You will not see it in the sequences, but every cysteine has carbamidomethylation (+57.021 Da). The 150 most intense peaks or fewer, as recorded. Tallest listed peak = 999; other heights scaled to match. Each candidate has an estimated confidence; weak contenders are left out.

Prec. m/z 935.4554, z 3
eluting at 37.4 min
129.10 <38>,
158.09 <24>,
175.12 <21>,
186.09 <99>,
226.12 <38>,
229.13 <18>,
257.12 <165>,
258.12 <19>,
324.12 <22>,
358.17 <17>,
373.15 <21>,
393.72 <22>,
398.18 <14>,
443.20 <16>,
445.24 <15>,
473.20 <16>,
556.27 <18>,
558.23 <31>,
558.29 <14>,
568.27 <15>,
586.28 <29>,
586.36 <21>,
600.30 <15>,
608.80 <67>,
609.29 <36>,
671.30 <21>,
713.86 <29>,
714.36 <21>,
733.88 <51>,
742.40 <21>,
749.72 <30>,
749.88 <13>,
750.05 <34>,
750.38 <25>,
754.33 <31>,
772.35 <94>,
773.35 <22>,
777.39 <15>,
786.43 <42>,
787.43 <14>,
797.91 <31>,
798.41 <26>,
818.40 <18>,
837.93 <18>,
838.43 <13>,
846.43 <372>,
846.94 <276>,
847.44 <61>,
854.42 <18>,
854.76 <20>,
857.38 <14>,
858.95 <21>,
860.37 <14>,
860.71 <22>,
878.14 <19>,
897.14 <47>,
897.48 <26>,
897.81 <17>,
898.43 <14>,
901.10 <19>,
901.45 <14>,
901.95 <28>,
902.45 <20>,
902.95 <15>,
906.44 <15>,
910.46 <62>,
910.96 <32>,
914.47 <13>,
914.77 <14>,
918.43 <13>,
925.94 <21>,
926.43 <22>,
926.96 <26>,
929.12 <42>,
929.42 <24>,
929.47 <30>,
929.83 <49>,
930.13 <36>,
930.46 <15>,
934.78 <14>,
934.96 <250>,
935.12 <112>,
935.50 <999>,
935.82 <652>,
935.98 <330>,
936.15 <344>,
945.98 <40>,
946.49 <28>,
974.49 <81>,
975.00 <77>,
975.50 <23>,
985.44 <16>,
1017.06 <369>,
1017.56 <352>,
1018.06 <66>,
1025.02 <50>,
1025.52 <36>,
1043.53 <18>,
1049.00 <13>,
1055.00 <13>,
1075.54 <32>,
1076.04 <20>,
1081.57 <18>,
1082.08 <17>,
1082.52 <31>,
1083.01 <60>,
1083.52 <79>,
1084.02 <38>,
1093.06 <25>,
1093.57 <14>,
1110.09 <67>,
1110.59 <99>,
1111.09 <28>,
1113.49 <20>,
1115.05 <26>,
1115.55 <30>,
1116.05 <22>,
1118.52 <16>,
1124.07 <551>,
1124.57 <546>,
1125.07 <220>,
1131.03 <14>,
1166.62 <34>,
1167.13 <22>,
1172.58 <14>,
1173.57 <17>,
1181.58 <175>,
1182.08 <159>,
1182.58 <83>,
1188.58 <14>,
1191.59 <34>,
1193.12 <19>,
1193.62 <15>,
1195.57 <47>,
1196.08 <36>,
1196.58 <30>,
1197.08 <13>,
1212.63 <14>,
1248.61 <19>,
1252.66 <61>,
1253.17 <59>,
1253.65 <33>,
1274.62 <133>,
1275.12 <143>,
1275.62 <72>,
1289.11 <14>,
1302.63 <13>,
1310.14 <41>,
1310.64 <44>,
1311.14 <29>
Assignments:
175.12	y1
786.43	y7
393.72	y7 2+
608.80	y11 2+
713.86	y13 2+
797.91	y15 2+
846.43	y16 2+
910.46	y17 2+
945.98	y18 2+
974.49	y19 2+
1025.02	y20 2+
1075.54	y21 2+
1124.07	y22 2+
1181.58	y23 2+
1274.62	y24 2+
1310.14	y25 2+
186.09	b2
257.12	b3
443.20	b4
558.23	b5
857.38	b8
985.44	b10
1113.49	b11
837.93	y16-NH3 2+
901.95	y17-NH3 2+
1115.05	y22-H2O 2+
1172.58	y23-H2O 2+
158.09	a2
229.13	a3
226.12	internal QP
258.12	internal AW
358.17	internal TGAQ
373.15	internal AWD
556.27	internal PTTGAQ
714.36	y13 2+ M+1
787.43	y7 M+1
798.41	y15 2+ M+1
838.43	y16-NH3 2+ M+1
846.94	y16 2+ M+1
847.44	y16 2+ M+2
902.45	y17-NH3 2+ M+1
902.95	y17-NH3 2+ M+2
910.96	y17 2+ M+1
946.49	y18 2+ M+1
975.00	y19 2+ M+1
975.50	y19 2+ M+2
1025.52	y20 2+ M+1
1076.04	y21 2+ M+1
1115.55	y22-H2O 2+ M+1
1116.05	y22-H2O 2+ M+2
1124.57	y22 2+ M+1
1125.07	y22 2+ M+2
1182.08	y23 2+ M+1
1182.58	y23 2+ M+2
1275.12	y24 2+ M+1
1275.62	y24 2+ M+2
1310.64	y25 2+ M+1
1311.14	y25 2+ M+2
Proposed peptides:
1. NAAWDPTTGAQPPAPIPSMDAQAGQRR, secure, 99%
Formula: C119H186N38O39S | Calculated mass: 2803.3460 Da | Precursor mass error: -0.6 ppm | Matched intensity: 43% | Precursor neutral mass: 2803.344 Da | Stretches of unproven order: N1-A2, P13-A14, P15-I16, P17-D20, A21-R26

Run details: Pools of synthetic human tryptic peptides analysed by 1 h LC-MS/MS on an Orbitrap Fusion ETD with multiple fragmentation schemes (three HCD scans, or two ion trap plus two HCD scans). Sample conditions: run type: standard. Fragmentation: HCD. Source: synthetic peptides.